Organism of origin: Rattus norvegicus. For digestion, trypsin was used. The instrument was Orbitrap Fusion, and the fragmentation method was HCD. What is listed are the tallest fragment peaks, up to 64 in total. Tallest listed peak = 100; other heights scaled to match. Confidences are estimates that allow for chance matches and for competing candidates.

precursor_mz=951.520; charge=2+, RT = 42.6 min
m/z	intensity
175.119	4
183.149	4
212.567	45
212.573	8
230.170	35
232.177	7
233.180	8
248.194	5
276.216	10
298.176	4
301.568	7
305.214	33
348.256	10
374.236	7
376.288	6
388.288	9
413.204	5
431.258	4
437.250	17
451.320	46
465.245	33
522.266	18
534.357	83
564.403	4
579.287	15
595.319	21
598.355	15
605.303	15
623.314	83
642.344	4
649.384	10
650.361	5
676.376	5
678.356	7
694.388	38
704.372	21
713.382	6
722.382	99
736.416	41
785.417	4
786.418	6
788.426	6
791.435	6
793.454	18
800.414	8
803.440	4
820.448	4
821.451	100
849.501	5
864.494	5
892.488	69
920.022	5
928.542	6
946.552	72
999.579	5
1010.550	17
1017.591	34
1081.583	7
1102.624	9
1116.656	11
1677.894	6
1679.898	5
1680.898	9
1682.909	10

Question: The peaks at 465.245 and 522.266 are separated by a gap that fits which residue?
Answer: gap=57.021; residue=glycine (G); residue mass=57.021

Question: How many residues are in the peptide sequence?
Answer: Its length is 12 residues.

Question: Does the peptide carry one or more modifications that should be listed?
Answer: Yes, it carries a TMTpro tag on the N-terminus, carbamidomethylation on C1, oxidation on M11 and a TMTpro tag on K12.

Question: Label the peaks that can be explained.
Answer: y1 +K[TMTpro] 451.320 | y2 +M[Oxidation] 598.355 | y3 +D 713.382 | y4 +S 800.414 | y6 +PI 1010.550 | y7 +A 1081.583 | b1 +[TMTpro]-C[Carbamidomethyl] 465.245 | b2 +G 522.266 | b3 +T 623.314 | b4 +V 722.382 | b5 +V 821.451 | b6 +A 892.488 | b8 +PI 1102.624 | y2-CH4SO 534.357 | y3-CH4SO 649.384 | y4-CH4SO 736.416 | y5-CH4SO 849.501 | y6-CH4SO 946.552 | y7-CH4SO 1017.591 | y8-CH4SO 1116.656 | b3-H2O 605.303 | b4-H2O 704.372 | b5-H2O 803.440 | a1 437.250 | a3 595.319 | a4 694.388 | a5 793.454 | a6 864.494 | int. PIS 298.176 | int. PISD 413.204 | tag ion 305.214

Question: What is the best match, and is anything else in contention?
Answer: [TMTpro]-C[Carbamidomethyl]GTVVAPISDM[Oxidation]K[TMTpro]
Match confidence: 99%

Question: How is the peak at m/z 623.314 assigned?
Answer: m/z 623.314 is identified as b3, representing the first 3 residues (CGT), charge 1+.

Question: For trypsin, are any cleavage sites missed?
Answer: None.

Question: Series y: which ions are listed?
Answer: y1, y2, y3, y4, y6 and y7.